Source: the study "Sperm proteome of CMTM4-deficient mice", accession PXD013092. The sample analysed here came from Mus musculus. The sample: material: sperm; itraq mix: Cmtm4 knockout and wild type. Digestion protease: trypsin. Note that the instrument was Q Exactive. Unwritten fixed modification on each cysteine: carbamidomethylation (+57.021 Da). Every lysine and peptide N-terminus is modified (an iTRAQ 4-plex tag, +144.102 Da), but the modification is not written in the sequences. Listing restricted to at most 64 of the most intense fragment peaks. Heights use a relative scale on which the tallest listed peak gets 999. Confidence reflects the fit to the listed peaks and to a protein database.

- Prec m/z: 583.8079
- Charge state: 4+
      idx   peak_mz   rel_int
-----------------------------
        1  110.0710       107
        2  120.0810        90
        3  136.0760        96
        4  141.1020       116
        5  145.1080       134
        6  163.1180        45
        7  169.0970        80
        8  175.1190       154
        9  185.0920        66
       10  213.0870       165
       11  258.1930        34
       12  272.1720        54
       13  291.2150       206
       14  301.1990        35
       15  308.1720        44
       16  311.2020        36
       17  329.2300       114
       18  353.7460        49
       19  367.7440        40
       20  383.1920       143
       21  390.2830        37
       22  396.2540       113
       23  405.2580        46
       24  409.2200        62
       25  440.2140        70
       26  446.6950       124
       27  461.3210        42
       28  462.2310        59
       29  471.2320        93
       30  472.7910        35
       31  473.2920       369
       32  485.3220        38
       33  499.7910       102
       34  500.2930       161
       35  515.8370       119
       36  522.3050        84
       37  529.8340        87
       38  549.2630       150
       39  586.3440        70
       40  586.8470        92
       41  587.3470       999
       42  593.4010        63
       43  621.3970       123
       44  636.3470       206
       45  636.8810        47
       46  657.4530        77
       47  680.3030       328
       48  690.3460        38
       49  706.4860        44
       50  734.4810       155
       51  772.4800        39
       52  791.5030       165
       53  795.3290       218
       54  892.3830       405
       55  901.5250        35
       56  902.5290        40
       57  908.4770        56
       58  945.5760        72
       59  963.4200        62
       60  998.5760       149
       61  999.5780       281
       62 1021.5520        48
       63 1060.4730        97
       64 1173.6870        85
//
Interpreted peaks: 175.1190 [y1 +R], 462.2310 [y4 +TGE], 549.2630 [y5 +S], 680.3030 [y6 +M], 795.3290 [y7 +D], 892.3830 [y8 +P], 446.6950 [y8^2+], 963.4200 [y9 +A], 1060.4730 [y10 +P], 621.3970 [b3 +KGF], 311.2020 [b3^2+], 734.4810 [b4 +I], 367.7440 [b4^2+], 791.5030 [b5 +G], 396.2540 [b5^2+], 945.5760 [b7 +PG], 473.2920 [b7^2+], 529.8340 [b8^2+ +I], 1173.6870 [b9 +D], 587.3470 [b9^2+], 636.8810 [b10^2+ +V], 593.4010 [a3], 706.4860 [a4], 141.1020 [int(PA-CO)], 169.0970 [int(PA)], 185.0920 [int(PD-CO)], 213.0870 [int(PD)], 383.1920 [int(PGID)], 120.0810 [imm F], 145.1080 [intact tag]
First choice: KGFIGPGIDVPAPDMSTGER (firm, 99%)
PTMs: only the fixed ones
Theoretical neutral mass: 2331.2137 Da
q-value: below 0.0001
Source protein: Glutamate dehydrogenase 1, mitochondrial (Glud1, P26443)
Location: 212-231
Taxon: Mus musculus
Stretches of unproven order: K1-F3, P6-G7, T17-E19